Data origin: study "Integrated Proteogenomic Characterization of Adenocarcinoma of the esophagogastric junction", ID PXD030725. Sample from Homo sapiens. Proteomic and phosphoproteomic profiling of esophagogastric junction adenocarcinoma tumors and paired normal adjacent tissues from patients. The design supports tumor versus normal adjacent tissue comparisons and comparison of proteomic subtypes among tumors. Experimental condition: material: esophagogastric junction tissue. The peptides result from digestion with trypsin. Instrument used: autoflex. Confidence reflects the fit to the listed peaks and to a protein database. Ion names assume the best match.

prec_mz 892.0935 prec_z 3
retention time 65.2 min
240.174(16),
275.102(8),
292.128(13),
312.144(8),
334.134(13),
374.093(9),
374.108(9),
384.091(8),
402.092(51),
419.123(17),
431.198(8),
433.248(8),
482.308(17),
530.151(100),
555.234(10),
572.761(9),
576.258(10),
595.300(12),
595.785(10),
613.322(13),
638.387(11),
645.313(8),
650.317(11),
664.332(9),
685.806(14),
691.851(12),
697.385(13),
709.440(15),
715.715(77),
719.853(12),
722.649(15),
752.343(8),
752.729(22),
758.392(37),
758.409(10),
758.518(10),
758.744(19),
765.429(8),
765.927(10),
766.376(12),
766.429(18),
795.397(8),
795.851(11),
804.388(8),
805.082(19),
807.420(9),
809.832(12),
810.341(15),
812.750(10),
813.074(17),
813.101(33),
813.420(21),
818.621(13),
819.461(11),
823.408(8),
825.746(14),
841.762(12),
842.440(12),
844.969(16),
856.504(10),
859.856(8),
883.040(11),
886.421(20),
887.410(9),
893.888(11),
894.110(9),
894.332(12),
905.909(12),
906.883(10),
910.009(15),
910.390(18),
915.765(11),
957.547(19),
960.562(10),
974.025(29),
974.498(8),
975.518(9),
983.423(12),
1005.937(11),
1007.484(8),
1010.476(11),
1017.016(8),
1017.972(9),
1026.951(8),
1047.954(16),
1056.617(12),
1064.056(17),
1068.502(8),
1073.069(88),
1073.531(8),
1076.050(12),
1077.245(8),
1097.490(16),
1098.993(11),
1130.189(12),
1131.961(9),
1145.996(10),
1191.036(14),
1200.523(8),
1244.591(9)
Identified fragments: 374.108 is a3, 384.091 is b3-H2O, 402.092 is b3, 482.308 is y4, 530.151 is b4, 638.387 is y6, 709.440 is y7, 758.392 is y21+++, 765.927 is y14++, 766.429 is y14++ isotope, 809.832 is b14++, 812.750 is y22+++, 841.762 is y23+++, 856.504 is y8, 886.421 is prec-NH3+++, 957.547 is y9, 974.025 is y18++, 983.423 is b17++, 1056.617 is y10, 1064.056 is y20-H2O++, 1073.069 is y20++
Peptide matches: {"C[Trioxidation]SYQPTMEGVHTVHVTFAGVPIPR": 0.40}
Neutral mass: 2673.259 Da